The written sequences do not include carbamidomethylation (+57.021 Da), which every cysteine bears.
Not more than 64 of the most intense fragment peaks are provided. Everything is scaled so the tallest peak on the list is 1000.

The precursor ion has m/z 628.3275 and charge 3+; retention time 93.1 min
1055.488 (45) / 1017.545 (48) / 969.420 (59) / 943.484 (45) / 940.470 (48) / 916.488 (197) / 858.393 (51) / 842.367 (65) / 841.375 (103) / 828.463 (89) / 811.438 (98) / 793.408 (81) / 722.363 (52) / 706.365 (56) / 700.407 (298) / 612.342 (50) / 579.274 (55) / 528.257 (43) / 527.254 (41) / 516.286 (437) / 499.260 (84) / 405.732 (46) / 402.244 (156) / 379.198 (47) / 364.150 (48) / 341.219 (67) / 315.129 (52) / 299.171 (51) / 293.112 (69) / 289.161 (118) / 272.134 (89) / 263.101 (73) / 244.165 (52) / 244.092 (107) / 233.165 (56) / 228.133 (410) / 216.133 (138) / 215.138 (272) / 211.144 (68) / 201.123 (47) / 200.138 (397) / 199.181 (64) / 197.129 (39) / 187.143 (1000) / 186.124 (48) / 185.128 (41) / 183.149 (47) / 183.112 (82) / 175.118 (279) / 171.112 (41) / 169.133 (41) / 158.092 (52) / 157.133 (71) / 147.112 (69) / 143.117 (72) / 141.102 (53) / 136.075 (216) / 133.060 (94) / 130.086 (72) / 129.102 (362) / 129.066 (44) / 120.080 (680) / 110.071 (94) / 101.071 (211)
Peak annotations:
- a2, 187.143
- Imm-F, 120.080
- y4, 516.286
- int. LN, 228.133
- int. LN-CO, 200.138
- y6, 700.407
- y1, 175.118
- b2, 215.138
- Imm-Y, 136.075
- Imm-Q, 101.071
- y3, 402.244
- int. SK, 216.133
- y2, 289.161
- int. DQ, 244.092
- y7-NH3, 811.438
- y7, 828.463
- y2-NH3, 272.134
- y4-NH3, 499.260
- int. LS-H2O, 183.112
- b7, 793.408
- int. FD, 263.101
- int. AL-CO, 157.133
- int. YE, 293.112
- int. LNI, 341.219
- b6, 722.363
- y1-NH3, 158.092
- int. DQA, 315.129
- int. ALN, 299.171
- y5-NH3, 612.342
- int. YEA, 364.150
- b8, 940.470
- int. LS, 201.123
- int. SKY, 379.198
- b9, 1055.488
- y8, 943.484
- b9++, 528.257
- int. AL, 185.128
- b2-H2O, 197.129
Candidates:
- TLSKYEAFDQALNINR | firm
PTMs: none | Elemental formula: C83H131N23O27 | Error: +1.2 ppm | Share of listed intensity explained: 76% | Bond coverage: 10 of 15 | Protein match: Fatty acid synthase subunit alpha (DASC09_027220, A0AAV5QKT0) | Residues: 60-75 | Observed mass: 1881.961 Da | Stretches of unproven order: T1-L2, S3-E6, A11-L12

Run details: Sample organism: Saccharomycopsis capsularis. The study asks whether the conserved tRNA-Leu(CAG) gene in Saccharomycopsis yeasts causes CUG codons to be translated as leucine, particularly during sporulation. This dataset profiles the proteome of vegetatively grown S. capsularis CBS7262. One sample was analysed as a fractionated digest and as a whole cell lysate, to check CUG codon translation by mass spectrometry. Recorded for this sample: strain: CBS7262; material: cells; time: vegetative growth, 3 days; medium: YPD agar. Digestion of the proteins employed trypsin. Instrument and fragmentation method: Q Exactive, HCD.